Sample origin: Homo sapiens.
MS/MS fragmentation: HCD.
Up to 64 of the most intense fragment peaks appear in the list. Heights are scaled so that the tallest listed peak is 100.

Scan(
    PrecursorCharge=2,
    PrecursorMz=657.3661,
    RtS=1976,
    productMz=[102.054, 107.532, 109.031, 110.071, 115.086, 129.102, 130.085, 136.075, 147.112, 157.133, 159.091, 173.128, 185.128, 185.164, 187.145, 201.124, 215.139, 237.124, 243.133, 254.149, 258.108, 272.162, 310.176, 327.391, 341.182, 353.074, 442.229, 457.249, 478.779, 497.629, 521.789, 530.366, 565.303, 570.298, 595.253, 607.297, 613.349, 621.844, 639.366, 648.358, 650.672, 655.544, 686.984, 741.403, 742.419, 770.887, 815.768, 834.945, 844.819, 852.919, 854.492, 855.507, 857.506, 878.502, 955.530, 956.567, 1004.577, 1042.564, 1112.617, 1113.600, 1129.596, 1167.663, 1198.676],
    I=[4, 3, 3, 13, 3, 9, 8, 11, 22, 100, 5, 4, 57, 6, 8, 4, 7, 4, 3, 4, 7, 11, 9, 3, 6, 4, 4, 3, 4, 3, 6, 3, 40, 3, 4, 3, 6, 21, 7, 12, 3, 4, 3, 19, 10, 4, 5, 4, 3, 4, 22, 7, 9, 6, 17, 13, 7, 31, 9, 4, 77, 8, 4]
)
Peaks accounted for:
* 147.11 = y1
* 310.18 = y2
* 457.25 = y3
* 613.35 = y4
* 741.40 = y5
* 854.49 = y6
* 955.53 = y7
* 1042.56 = y8
* 521.79 = y8(2+)
* 1129.60 = y9
* 565.30 = y9(2+)
* 621.84 = y10(2+)
* 185.13 = b2
* 272.16 = b3
* 129.10 = y1-H2O
* 130.09 = y1-NH3
* 254.15 = b3-H2O
* 341.18 = b4-H2O
* 442.23 = b5-H2O
* 157.13 = a2
* 648.36 = precursor-H2O(2+)
* 173.13 = int. LS-CO
* 187.15 = int. TI-CO
* 201.12 = int. LS
* 215.14 = int. TI
* 136.08 = imm. Y
ID: ALSSTIQRFYK (prob. 0.99)
Calculated mass: 1312.7139 Da | Error: +2.8 ppm | Source protein: Methanethiol oxidase (SELENBP1, Q13228) | Species: Homo sapiens | Observed mass: 1312.718 Da | Residues whose order the peaks leave open: none